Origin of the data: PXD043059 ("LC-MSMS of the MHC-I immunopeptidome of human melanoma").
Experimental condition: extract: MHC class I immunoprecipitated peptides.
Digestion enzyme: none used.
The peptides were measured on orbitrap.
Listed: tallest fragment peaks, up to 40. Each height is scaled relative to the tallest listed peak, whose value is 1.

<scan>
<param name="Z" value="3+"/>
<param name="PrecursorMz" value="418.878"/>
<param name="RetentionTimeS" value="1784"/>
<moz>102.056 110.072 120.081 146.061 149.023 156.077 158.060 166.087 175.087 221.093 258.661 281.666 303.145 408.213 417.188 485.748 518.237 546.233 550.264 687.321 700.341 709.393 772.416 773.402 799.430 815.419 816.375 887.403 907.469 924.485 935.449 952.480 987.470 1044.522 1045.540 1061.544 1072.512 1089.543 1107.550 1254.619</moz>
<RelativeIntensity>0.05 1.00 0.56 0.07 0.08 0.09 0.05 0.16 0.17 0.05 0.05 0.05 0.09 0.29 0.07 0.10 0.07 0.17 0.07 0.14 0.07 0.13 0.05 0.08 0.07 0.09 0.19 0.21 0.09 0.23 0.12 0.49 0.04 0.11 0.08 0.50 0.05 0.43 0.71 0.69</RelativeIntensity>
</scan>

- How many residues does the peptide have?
  9 residues long.

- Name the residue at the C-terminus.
  Phenylalanine, F.

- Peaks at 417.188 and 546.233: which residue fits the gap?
  A difference of 129.045 is observed; it matches glutamate (E), residue mass 129.043.

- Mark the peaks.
  * 166.087 = y1
* 303.145 = y2
* 709.393 = y5
* 417.188 = b3
* 546.233 = b4
* 815.419 = b6
* 408.213 = b6^2
* 952.480 = b7
* 1089.543 = b8
* 935.449 = b7-17
* 1072.512 = b8-17
* 518.237 = a4
* 924.485 = a7
* 1061.544 = a8
* 1254.619 = p
* 102.056 = imm E
* 110.072 = imm H
* 120.081 = imm F

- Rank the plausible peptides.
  {"RMEELRHHF": "firm, 99%"}

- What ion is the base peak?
  That peak, m/z 110.072, is imm H: the immonium ion of histidine.

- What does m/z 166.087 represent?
  You are looking at y1 at m/z 166.087, which corresponds to the last residue (F), charge 1+.

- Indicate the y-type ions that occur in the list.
  y1, y2 and y5.

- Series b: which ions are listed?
  b3, b4, b6, b7 and b8.